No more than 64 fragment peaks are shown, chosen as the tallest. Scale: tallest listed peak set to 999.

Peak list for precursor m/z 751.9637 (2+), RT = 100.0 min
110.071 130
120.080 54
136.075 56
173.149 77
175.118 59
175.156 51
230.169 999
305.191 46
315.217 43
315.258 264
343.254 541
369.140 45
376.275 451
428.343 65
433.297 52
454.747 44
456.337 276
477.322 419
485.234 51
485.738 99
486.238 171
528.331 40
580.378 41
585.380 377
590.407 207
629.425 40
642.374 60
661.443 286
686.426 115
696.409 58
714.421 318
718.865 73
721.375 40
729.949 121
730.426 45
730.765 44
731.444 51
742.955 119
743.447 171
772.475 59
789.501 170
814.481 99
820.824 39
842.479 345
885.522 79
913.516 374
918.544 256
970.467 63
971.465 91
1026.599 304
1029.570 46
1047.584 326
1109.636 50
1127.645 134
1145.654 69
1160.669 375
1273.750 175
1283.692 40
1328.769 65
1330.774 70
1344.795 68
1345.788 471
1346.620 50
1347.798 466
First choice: [TMT6plex]-LLEEQALTK[TMT6plex], probability 0.99
Matched intensity: 69%; Backbone bonds with an ion: 8 of 8; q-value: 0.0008; Source protein: Family with sequence similarity 98 member B (FAM98B, A0ABI7YTI6); Position in protein: 29-37; Species: Felis catus; Measured neutral mass: 1501.913 Da; Peptide ends: one end was not made by the enzyme
Peak identities: 230.17 whole tag, 343.25 b1, 376.28 y1, 477.32 y2, 585.38 b3, 1160.67 y8, 913.52 b6, 842.48 b5, 1047.58 y7, 714.42 b4, 1026.60 b7, 661.44 y4, 456.34 b2, 315.26 a1, 918.54 y6, 590.41 y3, 743.45 parent-NH3 2+, 789.50 y5, 1127.65 b8, 742.96 parent-H2O 2+, 686.43 a4, 814.48 a5, 885.52 a6, 428.34 a2, 772.48 y5-NH3, 696.41 b4-H2O, 1109.64 b8-H2O, 1029.57 y7-H2O

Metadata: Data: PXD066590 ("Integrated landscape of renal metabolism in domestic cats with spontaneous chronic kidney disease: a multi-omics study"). Source species: Felis catus. Experimental condition: material: kidney cortex. The proteins underwent trypsin digestion. Tandem mass spectra were obtained on Orbitrap Fusion Lumos.